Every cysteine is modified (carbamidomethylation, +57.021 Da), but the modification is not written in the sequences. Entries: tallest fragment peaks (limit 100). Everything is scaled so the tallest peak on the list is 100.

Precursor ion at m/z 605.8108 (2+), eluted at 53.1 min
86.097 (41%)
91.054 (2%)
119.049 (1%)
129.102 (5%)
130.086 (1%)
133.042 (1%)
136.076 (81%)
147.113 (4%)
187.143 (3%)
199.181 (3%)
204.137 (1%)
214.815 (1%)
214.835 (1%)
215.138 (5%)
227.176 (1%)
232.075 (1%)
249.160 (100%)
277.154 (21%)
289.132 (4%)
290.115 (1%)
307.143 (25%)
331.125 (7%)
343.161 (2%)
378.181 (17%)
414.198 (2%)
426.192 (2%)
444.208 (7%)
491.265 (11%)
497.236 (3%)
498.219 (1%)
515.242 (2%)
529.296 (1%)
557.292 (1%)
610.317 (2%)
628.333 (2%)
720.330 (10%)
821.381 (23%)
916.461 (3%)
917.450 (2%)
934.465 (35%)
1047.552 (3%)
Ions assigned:
147.11,y1
307.14,y2
378.18,y3
491.27,y4
720.33,y6
821.38,y7
934.47,y8
1047.55,y9
277.15,b2
129.10,y1-H2O
130.09,y1-NH3
289.13,y2-H2O
290.12,y2-NH3
916.46,y8-H2O
249.16,a2
187.14,internal-LT-CO
199.18,internal-IL-CO
215.14,internal-LT
227.18,internal-IL
232.08,internal-AC
331.13,internal-TND
343.16,internal-NDL
414.20,internal-NDLA
444.21,internal-LTND
86.10,Imm-L/I
133.04,Imm-C(cam)
136.08,Imm-Y
Peptide candidates:
#1 YILTNDLACK	confident, 99%
Formula: C53H87N13O17S; Mass error: +0.6 ppm; Share of listed intensity explained: 95%; Bond coverage: 8 of 9; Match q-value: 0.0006; Species: Dreissena polymorpha; Measured neutral mass: 1209.607 Da

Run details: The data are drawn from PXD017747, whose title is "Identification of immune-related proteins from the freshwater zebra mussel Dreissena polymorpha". The sample was prepared from Dreissena polymorpha. The enzyme used for digestion was trypsin. Which instrument? Q Exactive HF.